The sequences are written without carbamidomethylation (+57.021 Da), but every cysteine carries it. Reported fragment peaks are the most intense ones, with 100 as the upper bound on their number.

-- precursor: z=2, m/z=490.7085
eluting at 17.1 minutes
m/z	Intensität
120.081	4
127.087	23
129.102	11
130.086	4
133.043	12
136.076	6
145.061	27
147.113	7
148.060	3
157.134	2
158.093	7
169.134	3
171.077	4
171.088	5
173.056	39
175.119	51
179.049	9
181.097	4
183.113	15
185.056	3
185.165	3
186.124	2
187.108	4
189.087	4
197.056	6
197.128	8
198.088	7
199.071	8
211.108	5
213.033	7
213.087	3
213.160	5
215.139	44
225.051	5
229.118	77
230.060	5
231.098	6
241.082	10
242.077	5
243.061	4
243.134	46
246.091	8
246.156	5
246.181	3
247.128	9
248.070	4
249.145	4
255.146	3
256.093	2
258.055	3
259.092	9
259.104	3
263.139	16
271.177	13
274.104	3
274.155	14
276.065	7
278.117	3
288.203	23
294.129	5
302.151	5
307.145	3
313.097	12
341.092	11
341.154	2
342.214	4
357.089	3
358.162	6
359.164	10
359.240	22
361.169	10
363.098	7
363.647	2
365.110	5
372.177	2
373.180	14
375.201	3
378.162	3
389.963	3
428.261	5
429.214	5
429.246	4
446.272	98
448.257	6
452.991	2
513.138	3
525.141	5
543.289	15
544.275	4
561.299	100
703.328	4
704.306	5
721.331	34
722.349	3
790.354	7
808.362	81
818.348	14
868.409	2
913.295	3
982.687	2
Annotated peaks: 175.119: y1, 288.203: y2, 359.240: y3, 446.272: y4, 561.299: y5, 721.331: y6, 361.169: y6^2, 808.362: y7, 173.056: b1, 158.093: y1-17, 271.177: y2-17, 342.214: y3-17, 428.261: y4-18, 429.246: y4-17, 543.289: y5-18, 544.275: y5-17, 704.306: y6-17, 790.354: y7-18, 242.077: b2-18, 145.061: a1, 230.060: internal SC-18, 248.070: internal SC, 256.093: internal DSA-18, 274.104: internal DSA, 276.065: internal CD, 363.098: internal SCD, 133.043: imm. C(cam)
Ranking:
- [Carbamyl]-ESCDSALR [99%]
Modified residues: carbamylation on the N-terminus; Molecular formula: C36H61N13O17S; Calculated mass: 979.4029 Da; Explained intensity: 51%; Bonds covered: 7 of 7; Species: Homo sapiens; Observed mass: 979.402 Da

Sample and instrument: The sample material stems from Homo sapiens. Recorded for this sample: clinical group: histologically normal; time: adult; material: monocytes; extract: basic reversed-phase peptide fractionation; method: basic reversed-phase fractionation, LTQ Orbitrap Elite; fraction: 04. Protease: trypsin. Frag. method: HCD.